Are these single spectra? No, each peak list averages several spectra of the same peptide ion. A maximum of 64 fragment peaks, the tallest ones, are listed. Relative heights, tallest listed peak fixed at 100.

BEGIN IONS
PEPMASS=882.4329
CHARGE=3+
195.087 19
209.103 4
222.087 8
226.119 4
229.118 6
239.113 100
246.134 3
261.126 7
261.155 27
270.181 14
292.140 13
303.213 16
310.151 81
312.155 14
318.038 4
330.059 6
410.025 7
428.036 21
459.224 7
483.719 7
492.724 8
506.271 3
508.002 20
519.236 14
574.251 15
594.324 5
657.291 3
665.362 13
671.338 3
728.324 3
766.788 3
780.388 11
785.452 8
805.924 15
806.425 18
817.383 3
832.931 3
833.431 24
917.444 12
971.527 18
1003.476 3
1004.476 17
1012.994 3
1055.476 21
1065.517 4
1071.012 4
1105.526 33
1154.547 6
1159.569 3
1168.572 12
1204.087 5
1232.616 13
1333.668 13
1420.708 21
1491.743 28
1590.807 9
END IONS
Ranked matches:
1. THAPVDFDTAVASTI(+14.02)TSHDAGYINK: firm, 99%
Modified residues: methylation on I15
Molecular formula: C116H177N31O40
Calculated monoisotopic mass: 2644.2769 Da
Source protein: Formate acetyltransferase 1 (pflB, P09373)
Residues whose order the peaks leave open: T1-H2, P4-V5, F7-T9, G21-I23, N24-K25
Matched peaks:
261.155 → y2
594.324 → y5
665.362 → y6
780.388 → y7
917.444 → y8
459.224 → y8²⁺
1004.476 → y9
1105.526 → y10
1232.616 → y11
1333.668 → y12
1420.708 → y13
1491.743 → y14
1590.807 → y15
1012.994 → y19²⁺
1168.572 → y22²⁺
1204.087 → y23²⁺
239.113 → b2
310.151 → b3
506.271 → b5
492.724 → b9²⁺
1055.476 → b10
1154.547 → b11
1159.569 → y22-H2O²⁺
292.140 → b3-H2O
483.719 → b9-H2O²⁺
519.236 → b10-H2O²⁺
209.103 → HA internal
312.155 → PVD internal
574.251 → PVDFD internal

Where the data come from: The sample analysed here came from Escherichia coli. Dissociation method: HCD.